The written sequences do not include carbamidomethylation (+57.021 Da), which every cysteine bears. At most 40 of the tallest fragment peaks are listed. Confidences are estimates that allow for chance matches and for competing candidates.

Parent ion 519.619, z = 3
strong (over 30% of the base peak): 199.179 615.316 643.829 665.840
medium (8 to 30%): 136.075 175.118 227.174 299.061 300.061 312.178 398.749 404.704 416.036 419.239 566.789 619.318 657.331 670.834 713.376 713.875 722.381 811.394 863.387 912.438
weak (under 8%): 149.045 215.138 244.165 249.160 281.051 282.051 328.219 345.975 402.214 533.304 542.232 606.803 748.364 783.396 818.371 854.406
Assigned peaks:
y1 +R 175.118
y3 +PF 419.239
y5 +AE 619.318
y6 +E 748.364
y7 +D 863.387
y9²⁺ +LR 566.789
y10²⁺ +P 615.316
y11²⁺ +T 665.840
y12²⁺ +L 722.381
b2 +LL 227.174
b3 +T 328.219
y3-NH3 402.214
y10-NH3²⁺ 606.803
y11-NH3²⁺ 657.331
y12-H2O²⁺ 713.376
a2 199.179
internal LT 215.138
y12-H2O²⁺ 13C 713.875
Putative IDs:
- LLTPLRDEAEPFR | confident
Mods: none; Formula: C70H113N19O21; Explained intensity: 65%; Cleavages seen: 9 of 12; Precursor neutral mass: 1555.835 Da; Stretches of unproven order: L5-R6, A9-E10, P11-F12

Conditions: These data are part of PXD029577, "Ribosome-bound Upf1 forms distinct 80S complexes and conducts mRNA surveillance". organism=Saccharomyces cerevisiae. RNase I-digested lysates; anti-FLAG immunopurification of ribosomes; sucrose cushion pelleting; short SDS-PAGE, in-gel trypsin digestion; nanoLC C18 reversed-phase, 60 min gradient; data-dependent HCD MS/MS on Orbitrap Fusion Lumos or Q Exactive. Digestion of the proteins employed trypsin.